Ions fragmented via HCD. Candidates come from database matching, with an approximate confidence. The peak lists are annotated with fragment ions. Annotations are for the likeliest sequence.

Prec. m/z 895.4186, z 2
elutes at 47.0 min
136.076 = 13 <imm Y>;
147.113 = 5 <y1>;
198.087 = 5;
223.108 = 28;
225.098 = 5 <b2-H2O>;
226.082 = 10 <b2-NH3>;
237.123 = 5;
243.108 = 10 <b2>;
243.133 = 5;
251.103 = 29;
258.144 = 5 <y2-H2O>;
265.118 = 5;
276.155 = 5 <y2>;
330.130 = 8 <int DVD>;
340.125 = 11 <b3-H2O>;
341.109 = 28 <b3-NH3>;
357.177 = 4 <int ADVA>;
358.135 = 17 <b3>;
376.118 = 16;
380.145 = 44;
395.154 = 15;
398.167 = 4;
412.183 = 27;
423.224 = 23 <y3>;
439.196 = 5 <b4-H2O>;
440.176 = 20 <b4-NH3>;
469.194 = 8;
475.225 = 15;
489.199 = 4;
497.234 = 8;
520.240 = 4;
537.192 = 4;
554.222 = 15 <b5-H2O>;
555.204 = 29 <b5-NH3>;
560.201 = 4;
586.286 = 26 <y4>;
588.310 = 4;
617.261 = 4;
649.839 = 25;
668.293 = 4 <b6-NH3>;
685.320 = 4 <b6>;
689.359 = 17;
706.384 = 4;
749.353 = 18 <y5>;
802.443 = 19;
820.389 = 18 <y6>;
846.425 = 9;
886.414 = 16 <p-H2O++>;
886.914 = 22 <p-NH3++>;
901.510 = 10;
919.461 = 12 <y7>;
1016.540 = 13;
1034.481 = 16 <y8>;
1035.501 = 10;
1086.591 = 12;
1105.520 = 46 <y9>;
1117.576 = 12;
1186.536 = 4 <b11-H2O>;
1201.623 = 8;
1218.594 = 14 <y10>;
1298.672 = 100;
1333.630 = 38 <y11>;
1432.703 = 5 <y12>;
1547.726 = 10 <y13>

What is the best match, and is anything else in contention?
1. QNDVDIADVAYYFEK	confident, 99%